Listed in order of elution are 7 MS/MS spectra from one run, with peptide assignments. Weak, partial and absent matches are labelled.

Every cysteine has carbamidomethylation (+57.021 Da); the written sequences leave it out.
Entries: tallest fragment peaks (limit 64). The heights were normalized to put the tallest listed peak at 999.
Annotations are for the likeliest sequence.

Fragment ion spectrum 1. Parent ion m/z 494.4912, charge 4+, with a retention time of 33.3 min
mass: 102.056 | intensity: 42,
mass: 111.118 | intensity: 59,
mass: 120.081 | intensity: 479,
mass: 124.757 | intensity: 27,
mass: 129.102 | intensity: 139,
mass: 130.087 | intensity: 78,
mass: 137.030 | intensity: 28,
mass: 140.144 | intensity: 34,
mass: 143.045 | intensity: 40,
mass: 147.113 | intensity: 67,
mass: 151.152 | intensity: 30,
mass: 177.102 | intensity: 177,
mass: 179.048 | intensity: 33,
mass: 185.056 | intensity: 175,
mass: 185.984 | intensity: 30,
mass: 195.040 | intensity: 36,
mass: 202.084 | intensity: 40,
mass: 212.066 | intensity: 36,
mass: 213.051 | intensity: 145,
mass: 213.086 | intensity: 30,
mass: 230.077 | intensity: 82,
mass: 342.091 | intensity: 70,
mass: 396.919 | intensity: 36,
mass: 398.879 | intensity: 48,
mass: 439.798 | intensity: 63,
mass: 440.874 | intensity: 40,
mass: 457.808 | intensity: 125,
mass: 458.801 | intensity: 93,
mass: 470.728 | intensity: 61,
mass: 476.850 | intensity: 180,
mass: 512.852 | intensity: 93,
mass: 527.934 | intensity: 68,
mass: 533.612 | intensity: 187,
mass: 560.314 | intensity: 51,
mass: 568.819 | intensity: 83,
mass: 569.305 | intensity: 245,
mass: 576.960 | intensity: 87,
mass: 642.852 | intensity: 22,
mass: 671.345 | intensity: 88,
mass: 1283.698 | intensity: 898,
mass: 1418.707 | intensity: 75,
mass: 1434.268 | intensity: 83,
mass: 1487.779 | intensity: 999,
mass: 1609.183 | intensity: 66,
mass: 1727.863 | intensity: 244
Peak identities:
147.11: y1
568.82: y10(2+)
1283.70: y11
1487.78: y13
230.08: b2
129.10: y1-H2O
130.09: y1-NH3
1727.86: y15-H2O
212.07: b2-H2O
213.05: b2-NH3
342.09: b3-NH3
202.08: a2
102.06: imm(E)
120.08: imm(F)
Sequence: DNEEGFFSARGHRPLDK (confidence 90%)
Backbone bonds with an ion: 5 of 16
Protein match: Fibrinogen beta chain (FGB, P02675)
Residues the ladder does not order: D1-N2, G5-F6, S8-D16

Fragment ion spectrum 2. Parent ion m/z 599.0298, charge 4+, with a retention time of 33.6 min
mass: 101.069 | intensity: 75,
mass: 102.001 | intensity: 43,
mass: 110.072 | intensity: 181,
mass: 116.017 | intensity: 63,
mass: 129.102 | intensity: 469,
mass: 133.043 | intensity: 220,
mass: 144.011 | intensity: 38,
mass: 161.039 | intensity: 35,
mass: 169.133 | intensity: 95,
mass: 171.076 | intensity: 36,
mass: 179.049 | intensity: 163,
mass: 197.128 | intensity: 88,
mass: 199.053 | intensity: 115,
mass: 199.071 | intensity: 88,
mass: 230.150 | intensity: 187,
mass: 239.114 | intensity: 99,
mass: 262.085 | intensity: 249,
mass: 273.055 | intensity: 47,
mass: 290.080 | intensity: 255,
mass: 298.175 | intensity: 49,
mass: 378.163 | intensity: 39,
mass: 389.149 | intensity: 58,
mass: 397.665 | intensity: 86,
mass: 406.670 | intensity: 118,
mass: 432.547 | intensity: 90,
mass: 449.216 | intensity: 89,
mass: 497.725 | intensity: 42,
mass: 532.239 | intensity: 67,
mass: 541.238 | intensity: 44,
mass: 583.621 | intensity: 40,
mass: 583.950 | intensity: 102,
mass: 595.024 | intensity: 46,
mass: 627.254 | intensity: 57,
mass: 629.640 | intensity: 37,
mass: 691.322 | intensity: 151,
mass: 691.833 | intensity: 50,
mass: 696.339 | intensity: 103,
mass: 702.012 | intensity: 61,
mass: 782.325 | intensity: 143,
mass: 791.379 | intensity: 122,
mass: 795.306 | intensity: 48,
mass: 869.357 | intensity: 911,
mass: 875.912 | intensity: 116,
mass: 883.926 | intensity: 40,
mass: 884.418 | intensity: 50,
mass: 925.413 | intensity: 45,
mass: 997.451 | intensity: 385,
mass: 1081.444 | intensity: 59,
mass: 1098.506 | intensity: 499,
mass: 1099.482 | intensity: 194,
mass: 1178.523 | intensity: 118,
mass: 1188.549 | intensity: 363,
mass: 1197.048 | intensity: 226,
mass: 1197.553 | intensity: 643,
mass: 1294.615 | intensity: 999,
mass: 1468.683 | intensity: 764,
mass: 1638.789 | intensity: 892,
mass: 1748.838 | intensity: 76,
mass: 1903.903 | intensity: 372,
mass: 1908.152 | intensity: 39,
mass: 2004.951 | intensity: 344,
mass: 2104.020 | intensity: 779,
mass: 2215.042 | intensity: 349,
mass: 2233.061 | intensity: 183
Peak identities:
179.05: y1
782.33: y6
869.36: y7
997.45: y8
1098.51: y9
1294.62: y11
691.32: y12(2+)
1468.68: y13
791.38: y14(2+)
1638.79: y15
883.93: y16(2+)
1903.90: y17
2004.95: y18
2104.02: y19
702.01: y19(3+)
2233.06: y20
290.08: b2
389.15: b3
627.25: b5
378.16: b6(2+)
406.67: b7(2+)
925.41: b8
1099.48: b10
2215.04: b20
161.04: y1-H2O
1748.84: y16-H2O
795.31: b7-NH3
397.67: b7-H2O(2+)
497.73: b9-H2O(2+)
541.24: b10-H2O(2+)
1178.52: b11-H2O
133.04: a1
262.09: a2
1197.05: precursor(2+)
169.13: int. PV-CO
197.13: int. PV
230.15: int. TK
239.11: int. TH
298.18: int. PVT
101.07: imm(Q)
110.07: imm(H)
Sequence: CEVTHQGLSSPVTKSFNRGEC (confidence 99%)
Backbone bonds with an ion: 15 of 20
Residues the ladder does not order: P11-V12, F16-E20

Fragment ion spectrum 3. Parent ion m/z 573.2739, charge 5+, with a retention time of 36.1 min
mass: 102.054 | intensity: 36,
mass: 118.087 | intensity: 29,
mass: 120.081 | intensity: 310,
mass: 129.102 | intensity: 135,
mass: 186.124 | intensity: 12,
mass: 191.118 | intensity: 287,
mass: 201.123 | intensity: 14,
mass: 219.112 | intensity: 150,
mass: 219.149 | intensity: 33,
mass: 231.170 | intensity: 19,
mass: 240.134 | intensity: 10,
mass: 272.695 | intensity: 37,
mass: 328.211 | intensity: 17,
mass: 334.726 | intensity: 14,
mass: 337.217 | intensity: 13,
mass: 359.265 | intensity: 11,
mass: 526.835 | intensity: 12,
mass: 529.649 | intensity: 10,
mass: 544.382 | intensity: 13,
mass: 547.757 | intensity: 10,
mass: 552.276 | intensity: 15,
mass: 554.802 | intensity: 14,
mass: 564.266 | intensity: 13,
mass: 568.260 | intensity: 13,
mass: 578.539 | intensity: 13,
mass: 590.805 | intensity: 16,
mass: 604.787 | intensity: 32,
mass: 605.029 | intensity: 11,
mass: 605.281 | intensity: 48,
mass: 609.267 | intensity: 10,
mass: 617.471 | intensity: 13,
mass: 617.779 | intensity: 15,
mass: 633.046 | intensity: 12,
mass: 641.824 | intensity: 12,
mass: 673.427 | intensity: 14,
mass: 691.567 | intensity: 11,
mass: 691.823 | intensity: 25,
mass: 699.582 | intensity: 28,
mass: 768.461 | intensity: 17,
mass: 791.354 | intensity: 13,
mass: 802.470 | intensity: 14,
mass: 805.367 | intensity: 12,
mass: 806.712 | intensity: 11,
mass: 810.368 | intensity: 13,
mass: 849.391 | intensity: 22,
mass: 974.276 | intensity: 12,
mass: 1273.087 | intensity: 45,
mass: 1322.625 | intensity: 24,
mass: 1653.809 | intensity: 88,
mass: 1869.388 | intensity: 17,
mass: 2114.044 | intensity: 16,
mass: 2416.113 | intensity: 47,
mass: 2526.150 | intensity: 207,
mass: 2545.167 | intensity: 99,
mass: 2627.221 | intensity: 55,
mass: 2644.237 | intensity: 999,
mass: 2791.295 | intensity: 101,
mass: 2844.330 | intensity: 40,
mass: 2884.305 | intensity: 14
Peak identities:
118.09: y1
231.17: y2
359.27: y3
544.38: y5
272.70: y5(2+)
673.43: y6
337.22: y6(2+)
802.47: y7
590.81: y10(2+)
1653.81: y14
2416.11: y20
2545.17: y21
1273.09: y21(2+)
2644.24: y22
1322.63: y22(2+)
2791.30: y23
219.11: b2
547.76: b9(2+)
791.35: b13(2+)
328.21: y6-H2O(2+)
2627.22: y22-NH3
191.12: a2
186.12: int. GK
102.05: imm(E)
120.08: imm(F)
Sequence: AFVEKCCKADDKETCFAEEGKKLV (confidence 99%)
Backbone bonds with an ion: 14 of 23
Protein match: Albumin (ALB, P02768)
Residues the ladder does not order: K5-A9, D11-E13, C15-A17, G20-K21

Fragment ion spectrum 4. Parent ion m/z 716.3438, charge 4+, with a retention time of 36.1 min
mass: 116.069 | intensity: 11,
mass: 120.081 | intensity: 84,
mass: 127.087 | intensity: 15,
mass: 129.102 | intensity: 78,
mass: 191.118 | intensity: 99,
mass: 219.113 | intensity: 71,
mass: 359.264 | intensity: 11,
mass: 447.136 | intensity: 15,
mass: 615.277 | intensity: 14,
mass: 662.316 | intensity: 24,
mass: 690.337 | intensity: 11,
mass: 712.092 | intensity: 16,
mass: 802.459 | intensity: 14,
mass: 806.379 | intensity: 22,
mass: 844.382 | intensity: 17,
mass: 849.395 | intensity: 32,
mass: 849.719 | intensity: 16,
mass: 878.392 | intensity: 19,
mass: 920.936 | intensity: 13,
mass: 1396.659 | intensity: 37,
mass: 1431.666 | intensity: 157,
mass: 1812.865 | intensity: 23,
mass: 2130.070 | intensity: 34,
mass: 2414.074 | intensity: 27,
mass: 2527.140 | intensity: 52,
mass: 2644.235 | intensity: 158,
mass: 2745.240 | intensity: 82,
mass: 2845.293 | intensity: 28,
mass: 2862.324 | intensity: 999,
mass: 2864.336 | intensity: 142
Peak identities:
359.26: y3
802.46: y7
2644.24: y22
219.11: b2
2745.24: b23
2527.14: y21-H2O
191.12: a2
712.09: precursor-NH3(4+)
1431.67: precursor(2+)
2862.32: precursor
120.08: imm(F)
Sequence: AFVEKCCKADDKETCFAEEGKKLV (confidence 60%)

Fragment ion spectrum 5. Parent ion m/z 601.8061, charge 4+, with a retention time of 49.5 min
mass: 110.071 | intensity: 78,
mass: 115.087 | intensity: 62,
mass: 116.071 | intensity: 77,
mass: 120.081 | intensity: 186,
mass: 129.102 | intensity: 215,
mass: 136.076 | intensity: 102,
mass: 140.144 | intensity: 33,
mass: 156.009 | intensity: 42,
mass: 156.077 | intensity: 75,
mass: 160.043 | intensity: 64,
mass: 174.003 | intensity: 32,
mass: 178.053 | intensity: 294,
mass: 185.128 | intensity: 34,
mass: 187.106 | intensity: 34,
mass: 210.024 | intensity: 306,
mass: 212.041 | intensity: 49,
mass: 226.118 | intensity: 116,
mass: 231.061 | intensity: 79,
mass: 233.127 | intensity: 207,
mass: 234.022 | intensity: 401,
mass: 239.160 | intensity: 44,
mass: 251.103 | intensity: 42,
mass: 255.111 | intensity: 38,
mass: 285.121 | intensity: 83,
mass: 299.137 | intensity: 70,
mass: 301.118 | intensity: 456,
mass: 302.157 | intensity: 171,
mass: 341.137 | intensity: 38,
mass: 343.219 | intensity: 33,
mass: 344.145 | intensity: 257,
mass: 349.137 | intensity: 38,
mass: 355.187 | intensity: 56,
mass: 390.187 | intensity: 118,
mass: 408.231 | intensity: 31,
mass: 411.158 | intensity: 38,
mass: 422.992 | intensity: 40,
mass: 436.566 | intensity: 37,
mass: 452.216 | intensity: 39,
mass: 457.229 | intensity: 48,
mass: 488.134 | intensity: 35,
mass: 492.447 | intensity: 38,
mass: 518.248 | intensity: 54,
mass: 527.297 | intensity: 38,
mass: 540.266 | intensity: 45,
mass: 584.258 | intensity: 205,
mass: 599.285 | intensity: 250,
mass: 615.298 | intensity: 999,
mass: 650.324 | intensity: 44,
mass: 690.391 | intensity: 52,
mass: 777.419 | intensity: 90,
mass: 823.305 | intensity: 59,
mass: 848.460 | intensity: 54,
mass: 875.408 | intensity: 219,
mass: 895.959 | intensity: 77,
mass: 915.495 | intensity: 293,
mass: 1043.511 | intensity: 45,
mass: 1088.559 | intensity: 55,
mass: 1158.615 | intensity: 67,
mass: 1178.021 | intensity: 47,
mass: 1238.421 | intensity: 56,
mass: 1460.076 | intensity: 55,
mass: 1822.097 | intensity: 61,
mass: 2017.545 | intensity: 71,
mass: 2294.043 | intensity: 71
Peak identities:
156.08: y1
390.19: y3
518.25: y5
875.41: y8
231.06: b2
344.15: b3
457.23: b4
615.30: b6
1158.62: b11-NH3
226.12: int. PGA
452.22: int. PEPQ
690.39: int. PPRLPE
110.07: imm(H)
136.08: imm(Y)
Sequence: DDILASPPRLPEPQPYPGAPHH (confidence 90%)
Backbone bonds with an ion: 8 of 21
Protein match: Collagen alpha-1(XVIII) chain (COL18A1, P39060)
Residues the ladder does not order: A5-S6, P7-Q14, P15-P17, G18-A19, P20-H21

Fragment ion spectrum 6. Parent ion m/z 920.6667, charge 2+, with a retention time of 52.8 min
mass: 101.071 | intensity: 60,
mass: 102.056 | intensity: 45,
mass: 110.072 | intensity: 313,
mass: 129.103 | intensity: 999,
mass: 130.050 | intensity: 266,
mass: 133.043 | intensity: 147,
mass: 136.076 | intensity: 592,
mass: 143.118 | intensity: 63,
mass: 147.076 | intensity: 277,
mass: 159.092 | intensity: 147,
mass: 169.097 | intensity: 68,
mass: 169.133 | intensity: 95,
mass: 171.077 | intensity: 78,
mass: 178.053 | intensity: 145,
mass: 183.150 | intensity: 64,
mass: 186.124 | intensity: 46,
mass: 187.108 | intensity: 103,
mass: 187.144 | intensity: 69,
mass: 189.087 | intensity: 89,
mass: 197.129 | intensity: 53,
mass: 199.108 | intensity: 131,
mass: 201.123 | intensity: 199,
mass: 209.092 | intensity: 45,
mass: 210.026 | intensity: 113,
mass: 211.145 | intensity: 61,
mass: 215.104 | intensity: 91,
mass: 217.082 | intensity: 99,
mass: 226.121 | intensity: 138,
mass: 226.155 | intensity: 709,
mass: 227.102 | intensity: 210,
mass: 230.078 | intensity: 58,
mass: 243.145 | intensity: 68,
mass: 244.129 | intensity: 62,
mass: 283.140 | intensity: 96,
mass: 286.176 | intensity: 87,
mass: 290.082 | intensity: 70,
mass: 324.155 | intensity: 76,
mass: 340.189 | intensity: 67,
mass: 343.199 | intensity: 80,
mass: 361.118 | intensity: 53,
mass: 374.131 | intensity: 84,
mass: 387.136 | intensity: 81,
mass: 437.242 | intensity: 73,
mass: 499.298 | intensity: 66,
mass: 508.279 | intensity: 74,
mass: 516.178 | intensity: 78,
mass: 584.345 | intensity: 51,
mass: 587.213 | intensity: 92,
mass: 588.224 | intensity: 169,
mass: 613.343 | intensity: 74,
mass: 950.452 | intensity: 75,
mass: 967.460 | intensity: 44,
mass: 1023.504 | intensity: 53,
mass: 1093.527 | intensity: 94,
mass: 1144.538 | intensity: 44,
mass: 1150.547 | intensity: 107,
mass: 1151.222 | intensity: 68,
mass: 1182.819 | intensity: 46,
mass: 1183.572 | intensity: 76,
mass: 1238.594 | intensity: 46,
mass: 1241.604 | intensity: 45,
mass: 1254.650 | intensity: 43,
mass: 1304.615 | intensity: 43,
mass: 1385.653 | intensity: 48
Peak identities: no assignments
Sequence: unassigned

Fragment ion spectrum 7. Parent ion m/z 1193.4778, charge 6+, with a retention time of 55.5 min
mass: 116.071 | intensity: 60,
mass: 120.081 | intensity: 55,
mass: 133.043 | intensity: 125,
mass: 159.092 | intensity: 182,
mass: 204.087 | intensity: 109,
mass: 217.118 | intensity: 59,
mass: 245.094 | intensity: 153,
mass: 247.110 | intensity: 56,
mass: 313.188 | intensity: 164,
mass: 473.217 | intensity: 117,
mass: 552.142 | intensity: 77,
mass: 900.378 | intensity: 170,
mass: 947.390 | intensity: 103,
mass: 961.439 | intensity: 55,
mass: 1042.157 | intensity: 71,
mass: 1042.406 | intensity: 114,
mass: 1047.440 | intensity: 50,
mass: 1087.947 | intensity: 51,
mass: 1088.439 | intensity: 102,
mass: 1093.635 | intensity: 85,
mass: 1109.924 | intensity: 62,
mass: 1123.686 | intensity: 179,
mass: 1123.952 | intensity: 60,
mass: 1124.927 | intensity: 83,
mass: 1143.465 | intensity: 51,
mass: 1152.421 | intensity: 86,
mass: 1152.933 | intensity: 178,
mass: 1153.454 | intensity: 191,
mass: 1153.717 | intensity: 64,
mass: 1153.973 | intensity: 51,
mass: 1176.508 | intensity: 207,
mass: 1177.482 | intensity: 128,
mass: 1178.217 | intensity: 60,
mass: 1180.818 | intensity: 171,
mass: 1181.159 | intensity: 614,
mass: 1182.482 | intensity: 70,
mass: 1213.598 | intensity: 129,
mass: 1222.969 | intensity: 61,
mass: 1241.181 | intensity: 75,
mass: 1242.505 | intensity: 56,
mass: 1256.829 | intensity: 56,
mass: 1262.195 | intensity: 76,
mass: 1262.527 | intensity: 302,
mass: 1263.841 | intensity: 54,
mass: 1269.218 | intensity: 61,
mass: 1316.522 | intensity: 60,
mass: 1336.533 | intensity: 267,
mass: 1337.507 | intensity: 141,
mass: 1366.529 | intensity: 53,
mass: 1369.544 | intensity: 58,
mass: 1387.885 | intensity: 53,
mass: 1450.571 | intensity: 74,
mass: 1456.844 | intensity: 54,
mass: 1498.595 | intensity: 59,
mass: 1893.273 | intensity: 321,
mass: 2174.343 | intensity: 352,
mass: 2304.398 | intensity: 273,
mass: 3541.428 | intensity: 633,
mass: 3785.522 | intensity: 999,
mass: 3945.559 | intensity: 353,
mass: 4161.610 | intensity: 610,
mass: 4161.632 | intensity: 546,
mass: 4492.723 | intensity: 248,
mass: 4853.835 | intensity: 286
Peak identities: no assignments
Sequence: unidentified

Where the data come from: The sample originates from Homo sapiens. The study asks how gastric surgery changes the plasma gut hormone response to an oral glucose tolerance test. Plasma from gastrectomised and control individuals was profiled by peptidomics to monitor insulin and incretin peptides together. Plasma (50 µL) precipitated with 80% acetonitrile (with bovine insulin internal standard), supernatant dried under nitrogen, Oasis HLB PRiME SPE cleanup, reconstituted in 0.1% formic acid; LC-MS on Q Exactive Plus. Sample details: material: blood plasma; extract: acetonitrile precipitation and HLB solid-phase extraction (peptides). Measurement was carried out with no protease digestion.